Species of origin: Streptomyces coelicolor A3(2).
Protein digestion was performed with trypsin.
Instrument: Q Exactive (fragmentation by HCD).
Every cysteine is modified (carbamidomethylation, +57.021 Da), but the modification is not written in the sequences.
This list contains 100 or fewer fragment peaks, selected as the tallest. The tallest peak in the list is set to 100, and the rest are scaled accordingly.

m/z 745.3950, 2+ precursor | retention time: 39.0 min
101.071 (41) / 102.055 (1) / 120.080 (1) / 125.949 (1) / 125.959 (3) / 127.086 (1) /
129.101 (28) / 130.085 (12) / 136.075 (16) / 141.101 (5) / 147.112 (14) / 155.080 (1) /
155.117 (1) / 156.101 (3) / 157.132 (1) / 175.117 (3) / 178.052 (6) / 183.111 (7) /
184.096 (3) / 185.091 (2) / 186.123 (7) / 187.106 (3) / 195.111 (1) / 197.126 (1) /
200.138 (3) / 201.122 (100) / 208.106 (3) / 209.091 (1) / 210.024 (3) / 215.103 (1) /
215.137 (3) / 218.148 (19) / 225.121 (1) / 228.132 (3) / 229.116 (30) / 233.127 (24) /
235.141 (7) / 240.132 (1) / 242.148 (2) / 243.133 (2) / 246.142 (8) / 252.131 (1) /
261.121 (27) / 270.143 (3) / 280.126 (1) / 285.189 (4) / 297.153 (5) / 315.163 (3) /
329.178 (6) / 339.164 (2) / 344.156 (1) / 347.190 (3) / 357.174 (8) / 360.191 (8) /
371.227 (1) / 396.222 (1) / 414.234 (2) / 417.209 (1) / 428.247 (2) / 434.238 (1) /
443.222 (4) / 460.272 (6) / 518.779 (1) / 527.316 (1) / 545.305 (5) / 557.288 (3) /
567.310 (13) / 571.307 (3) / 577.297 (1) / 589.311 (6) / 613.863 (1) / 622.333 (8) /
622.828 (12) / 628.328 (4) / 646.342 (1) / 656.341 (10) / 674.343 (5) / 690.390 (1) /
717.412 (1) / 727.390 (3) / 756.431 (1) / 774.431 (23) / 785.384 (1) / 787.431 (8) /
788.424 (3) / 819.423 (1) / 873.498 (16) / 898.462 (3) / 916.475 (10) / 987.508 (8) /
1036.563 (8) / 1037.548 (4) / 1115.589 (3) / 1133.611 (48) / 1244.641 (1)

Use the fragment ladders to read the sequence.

Given a precursor m/z of 745.3950 and a charge of 2+, the neutral mass equals 1488.775 Da.

y ladder, read from the C-terminal end, beginning with water plus a proton (19.018):
y1 147.112: +128.094 = K
y2 218.148: +71.036 = A
y3 347.190: +129.042 = E
y4 460.272: +113.082 = L/I
y5 589.311: +129.039 = E
y6 717.412: +128.101 = K
y7 774.431: +57.019 = G
y8 873.498: +99.067 = V
y9 1036.563: +163.065 = Y
y10 1133.611: +97.048 = P
MH+ minus the last y ion: 356.17 = a gap, left open

Series: b; read from: N-terminus; start: a proton (1.007):
b2 229.116: +228.109 = a gap, perhaps D + L/I, or E + V, or M + P
b3 357.174: +128.058 = Q

From these steps alone: [228.109]QPYVGKELEAK. L stands for leucine or isoleucine, which have the same mass.

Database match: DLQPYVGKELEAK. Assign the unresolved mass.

DL weighs 228.111, for the gap of 228.109.
Its calculated mass is 1488.782 Da, and the precursor gives 1488.775.

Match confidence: high, 99%
Interpreted peaks:
y1: 147.11
y2: 218.15
y3: 347.19
y4: 460.27
y5: 589.31
y6: 717.41
y7: 774.43
y8: 873.50
y9: 1036.56
y9(2+): 518.78
y10: 1133.61
y10(2+): 567.31
b2: 229.12
b3: 357.17
y1-H2O: 129.10
y1-NH3: 130.09
y2-H2O: 200.14
y5-H2O: 571.31
y8-H2O(2+): 428.25
y11-NH3: 1244.64
y11-H2O(2+): 622.33
y11-NH3(2+): 622.83
b3-H2O: 339.16
a2: 201.12
a3: 329.18
int. GK: 186.12
int. EL-CO: 215.14
int. EL-H2O: 225.12
int. PY-CO: 233.13
int. LQ: 242.15
int. EL: 243.13
int. PY: 261.12
int. VGK: 285.19
int. GKE-H2O: 297.15
int. GKE: 315.16
int. PYV: 360.19
int. KEL: 371.23
int. VGKE: 414.23
int. PYVG: 417.21
int. PYVGK: 545.31
int. PYVGKE: 674.34
Q immonium: 101.07
E immonium: 102.06
Y immonium: 136.08